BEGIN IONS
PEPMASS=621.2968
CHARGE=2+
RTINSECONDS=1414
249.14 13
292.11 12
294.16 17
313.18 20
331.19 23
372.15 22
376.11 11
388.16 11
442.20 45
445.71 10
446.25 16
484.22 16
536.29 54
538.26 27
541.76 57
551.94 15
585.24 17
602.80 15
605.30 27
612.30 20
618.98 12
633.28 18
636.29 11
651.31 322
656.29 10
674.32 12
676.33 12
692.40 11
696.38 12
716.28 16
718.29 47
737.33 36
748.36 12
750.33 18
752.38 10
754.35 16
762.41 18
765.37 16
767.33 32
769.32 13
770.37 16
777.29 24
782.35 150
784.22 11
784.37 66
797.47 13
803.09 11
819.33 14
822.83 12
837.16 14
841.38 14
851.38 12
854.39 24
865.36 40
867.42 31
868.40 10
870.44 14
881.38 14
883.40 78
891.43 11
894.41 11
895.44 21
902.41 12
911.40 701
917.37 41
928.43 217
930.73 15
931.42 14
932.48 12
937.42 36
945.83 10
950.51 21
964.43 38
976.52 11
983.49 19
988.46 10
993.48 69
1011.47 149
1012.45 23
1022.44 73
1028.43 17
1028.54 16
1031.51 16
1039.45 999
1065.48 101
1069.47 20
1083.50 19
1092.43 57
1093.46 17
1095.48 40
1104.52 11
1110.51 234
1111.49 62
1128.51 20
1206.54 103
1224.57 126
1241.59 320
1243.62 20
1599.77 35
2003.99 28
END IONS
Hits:
#1 HRLEDMEQAL [99%]
Monoisotopic mass: 1240.5870 Da
Error: -6.4 ppm
Matched intensity: 55%
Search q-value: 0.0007
Precursor neutral mass: 1240.579 Da
Stretches of unproven order: L3-E4, A9-L10
Matched peaks: b2 294.16, y3-H2O 313.18, y3 331.19, internal EDM 376.11, b4 536.29, precursor-H2O++ 612.30, b5 651.31, a6 754.35, b6 782.35, a7 883.40, b7 911.40, a8 1011.47, a8 iso1 1012.45, b8-NH3 1022.44, b8 1039.45, b9-NH3 1093.46, y9 1104.52, precursor 1241.59

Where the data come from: The origin of the sample is Homo sapiens. Sample details: material: pleural effusion cells; clinical group: epithelioid malignant pleural mesothelioma; extract: HLA class I peptides (W6/32 immunoprecipitation). Take into account that no protease digestion was applied to these peptides. Instrument of acquisition: Bruker Daltonics timsTOF series.